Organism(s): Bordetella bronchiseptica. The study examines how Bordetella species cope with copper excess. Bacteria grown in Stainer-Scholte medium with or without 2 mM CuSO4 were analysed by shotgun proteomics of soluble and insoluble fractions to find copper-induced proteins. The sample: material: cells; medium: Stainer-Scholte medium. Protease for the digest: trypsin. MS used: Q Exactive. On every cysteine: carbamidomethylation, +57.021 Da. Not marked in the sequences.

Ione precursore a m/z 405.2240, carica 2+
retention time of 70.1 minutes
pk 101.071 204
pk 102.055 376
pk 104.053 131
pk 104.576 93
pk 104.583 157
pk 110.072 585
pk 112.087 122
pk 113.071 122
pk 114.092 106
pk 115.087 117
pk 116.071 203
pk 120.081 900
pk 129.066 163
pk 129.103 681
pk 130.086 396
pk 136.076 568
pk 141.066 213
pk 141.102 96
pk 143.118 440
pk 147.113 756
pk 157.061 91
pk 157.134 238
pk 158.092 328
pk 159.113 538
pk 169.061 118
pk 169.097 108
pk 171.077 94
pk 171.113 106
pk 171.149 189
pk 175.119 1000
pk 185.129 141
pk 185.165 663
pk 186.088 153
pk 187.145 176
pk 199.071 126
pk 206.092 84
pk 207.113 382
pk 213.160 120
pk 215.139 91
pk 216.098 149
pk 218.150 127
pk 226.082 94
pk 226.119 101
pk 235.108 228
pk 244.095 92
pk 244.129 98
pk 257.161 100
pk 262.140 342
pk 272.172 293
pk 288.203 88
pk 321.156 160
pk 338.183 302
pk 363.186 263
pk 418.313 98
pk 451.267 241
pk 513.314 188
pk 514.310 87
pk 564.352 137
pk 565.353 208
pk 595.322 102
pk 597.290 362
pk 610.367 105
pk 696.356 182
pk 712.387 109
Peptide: IVSFTDK (0.98)
Mods: none; Theoretical neutral mass: 808.4331 Da; Precursor error: +0.5 ppm; Share of listed intensity explained: 31%; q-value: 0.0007; Source protein: Haloacid dehalogenase-like hydrolase (L490_2860, A0ABR4RBZ5); Taxon: Bordetella bronchiseptica; Residues whose order the peaks leave open: S3-F4
Assignments:
| m/z | ion |
|---|---|
| 120.081 | immonium F |
| 129.103 | y1-H2O |
| 130.086 | y1-NH3 |
| 147.113 | y1 |
| 185.165 | a2 |
| 213.160 | b2 |
| 244.129 | y2-H2O |
| 262.140 | y2 |
| 363.186 | y3 |
| 597.290 | y5 |
| 696.356 | y6 |